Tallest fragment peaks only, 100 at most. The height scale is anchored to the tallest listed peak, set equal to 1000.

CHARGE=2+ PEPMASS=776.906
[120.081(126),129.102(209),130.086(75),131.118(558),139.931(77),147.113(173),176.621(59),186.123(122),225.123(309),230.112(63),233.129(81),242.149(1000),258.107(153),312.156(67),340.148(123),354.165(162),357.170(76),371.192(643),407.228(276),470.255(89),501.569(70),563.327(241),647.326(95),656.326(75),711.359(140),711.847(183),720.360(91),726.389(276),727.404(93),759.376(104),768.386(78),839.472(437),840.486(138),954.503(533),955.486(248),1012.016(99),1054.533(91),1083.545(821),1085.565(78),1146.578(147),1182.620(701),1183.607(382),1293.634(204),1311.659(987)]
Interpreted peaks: 147.113 is y1 +K; 407.228 is y3 +PY; 563.327 is y4 +R; 726.389 is y5 +Y; 839.472 is y6 +L; 954.503 is y7 +D; 1083.545 is y8 +E; 1182.620 is y9 +V; 1311.659 is y10 +E; 656.326 is y10++; 720.360 is y11++ +Q; 242.149 is b2 +LQ; 371.192 is b3 +E; 470.255 is b4 +V; 1146.578 is b9; 129.102 is y1-H2O; 130.086 is y1-NH3; 1293.634 is y10-H2O; 647.326 is y10-H2O++; 711.359 is y11-H2O++; 711.847 is y11-NH3++; 225.123 is b2-NH3; 354.165 is b3-NH3; 768.386 is p-NH3++; 230.112 is int QE-CO; 258.107 is int QE
Peptide call: LQEVEDLYRPYK (confident, 99%)
Modifications: none
Elemental formula: C71H109N17O22
Calculated monoisotopic mass: 1551.7933 Da
Organism: Bacillus atrophaeus
Observed mass: 1551.797 Da
Order not shown by the fragments: P10-Y11

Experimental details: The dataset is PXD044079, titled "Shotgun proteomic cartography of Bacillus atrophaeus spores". Species sampled: Bacillus atrophaeus ATCC 9372. Peptides were generated by digestion with trypsin. Spectra were acquired on Q Exactive HF.